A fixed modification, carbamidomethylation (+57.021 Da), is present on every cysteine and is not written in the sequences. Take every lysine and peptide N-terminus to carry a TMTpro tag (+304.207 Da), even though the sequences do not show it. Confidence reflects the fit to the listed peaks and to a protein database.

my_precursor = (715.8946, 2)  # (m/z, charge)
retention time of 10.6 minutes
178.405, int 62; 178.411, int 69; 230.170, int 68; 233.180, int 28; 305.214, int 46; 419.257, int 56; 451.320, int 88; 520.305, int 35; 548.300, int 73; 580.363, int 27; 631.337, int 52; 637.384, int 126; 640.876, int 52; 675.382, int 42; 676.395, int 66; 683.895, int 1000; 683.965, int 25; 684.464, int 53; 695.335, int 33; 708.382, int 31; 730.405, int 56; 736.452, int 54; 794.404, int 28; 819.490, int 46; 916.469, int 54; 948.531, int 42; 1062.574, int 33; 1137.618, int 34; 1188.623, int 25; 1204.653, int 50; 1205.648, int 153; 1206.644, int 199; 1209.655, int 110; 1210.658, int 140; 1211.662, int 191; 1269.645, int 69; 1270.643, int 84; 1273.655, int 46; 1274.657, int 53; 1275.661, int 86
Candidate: NEM[Oxidation]VGEK, 0.90
PTMs: oxidation on M3 | Elemental formula: C48[13C]14H105N11[15N]4O20S | Bonds covered: 6 of 6 | Source protein: Histidine--tRNA ligase, cytoplasmic (HARS1, P12081) | Protein's organism: Homo sapiens | Residues the ladder does not order: none
Annotation: 683.90 (precursor-CH4SO++) | 637.38 (y(3)) | 451.32 (y(1)) | 548.30 (b(2)) | 730.41 (b(4)-CH4SO) | 419.26 (b(1)) | 736.45 (y(4)) | 916.47 (b(6)-CH4SO) | 631.34 (b(3)-CH4SO) | 819.49 (y(5)-CH4SO) | 305.21 (whole tag) | 948.53 (y(6)-CH4SO) | 520.31 (a(2)) | 695.34 (b(3)) | 794.40 (b(4)) | 580.36 (y(2))

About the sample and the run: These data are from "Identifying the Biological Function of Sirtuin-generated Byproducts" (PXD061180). Organism of origin: Homo sapiens. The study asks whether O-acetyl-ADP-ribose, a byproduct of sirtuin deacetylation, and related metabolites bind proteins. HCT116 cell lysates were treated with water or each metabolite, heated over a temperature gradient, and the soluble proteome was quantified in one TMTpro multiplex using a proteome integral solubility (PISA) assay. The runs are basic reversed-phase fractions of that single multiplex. Sample details: strain: HCT116; material: cell lysate; extract: soluble fraction after 48-58 °C heat gradient; multiplexed treatments: water control, O-acetyl-ADP-ribose, ADP-ribose, nicotinamide, NAD, AMP (1 mM each). Proteins were cut into peptides with trypsin. Run on Orbitrap Fusion Lumos, fragmented with HCD.